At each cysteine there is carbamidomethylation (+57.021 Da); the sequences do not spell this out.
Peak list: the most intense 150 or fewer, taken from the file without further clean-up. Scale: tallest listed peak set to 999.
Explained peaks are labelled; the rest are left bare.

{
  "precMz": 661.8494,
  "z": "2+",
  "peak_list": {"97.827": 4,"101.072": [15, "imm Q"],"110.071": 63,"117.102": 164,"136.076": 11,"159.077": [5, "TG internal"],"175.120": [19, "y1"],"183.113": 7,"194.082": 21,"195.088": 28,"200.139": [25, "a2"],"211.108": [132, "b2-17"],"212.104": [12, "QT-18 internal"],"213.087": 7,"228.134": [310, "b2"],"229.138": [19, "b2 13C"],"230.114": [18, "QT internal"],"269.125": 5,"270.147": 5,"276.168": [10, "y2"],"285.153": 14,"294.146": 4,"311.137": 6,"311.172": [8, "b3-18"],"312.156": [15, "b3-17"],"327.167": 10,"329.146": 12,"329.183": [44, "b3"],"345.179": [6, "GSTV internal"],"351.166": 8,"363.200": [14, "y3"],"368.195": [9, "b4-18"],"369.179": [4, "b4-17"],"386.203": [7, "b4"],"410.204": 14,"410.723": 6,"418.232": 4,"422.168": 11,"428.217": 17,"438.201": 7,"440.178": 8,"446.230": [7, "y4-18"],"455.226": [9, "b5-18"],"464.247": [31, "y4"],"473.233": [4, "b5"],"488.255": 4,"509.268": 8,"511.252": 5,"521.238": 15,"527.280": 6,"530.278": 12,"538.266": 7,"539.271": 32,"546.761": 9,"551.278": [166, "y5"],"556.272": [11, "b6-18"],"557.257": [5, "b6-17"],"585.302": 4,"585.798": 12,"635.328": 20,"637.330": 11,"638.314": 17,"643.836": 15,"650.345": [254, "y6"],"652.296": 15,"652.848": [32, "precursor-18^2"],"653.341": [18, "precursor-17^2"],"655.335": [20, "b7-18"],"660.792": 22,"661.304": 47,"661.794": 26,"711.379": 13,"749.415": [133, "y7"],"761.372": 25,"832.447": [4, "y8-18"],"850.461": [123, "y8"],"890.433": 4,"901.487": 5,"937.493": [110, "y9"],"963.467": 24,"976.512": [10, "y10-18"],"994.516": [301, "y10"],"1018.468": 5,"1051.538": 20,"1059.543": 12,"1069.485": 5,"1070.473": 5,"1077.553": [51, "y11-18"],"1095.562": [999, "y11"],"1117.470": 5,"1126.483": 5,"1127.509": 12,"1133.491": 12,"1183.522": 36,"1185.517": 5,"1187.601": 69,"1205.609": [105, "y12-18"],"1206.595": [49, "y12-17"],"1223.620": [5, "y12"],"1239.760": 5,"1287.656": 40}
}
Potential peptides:
1. VQTGSTVVSTSTR [99%]
Modifications: none | Molecular formula: C53H95N17O22 | Explained intensity: 75% | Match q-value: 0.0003 | From protein: Aconitate hydratase B (acnB, Q9I2V5) | Neutral mass: 1321.684 Da

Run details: Origin (species): Pseudomonas aeruginosa BWHPSA046. Sample details: strain: PAO1; material: total cell lysate; extract: streptavidin enrichment of desthiobiotin-clicked proteins. Peptides were produced with trypsin as the protease. For these measurements the instrument was Q Exactive Plus. The software merged each recognised isotope cluster into one peak at charge 1.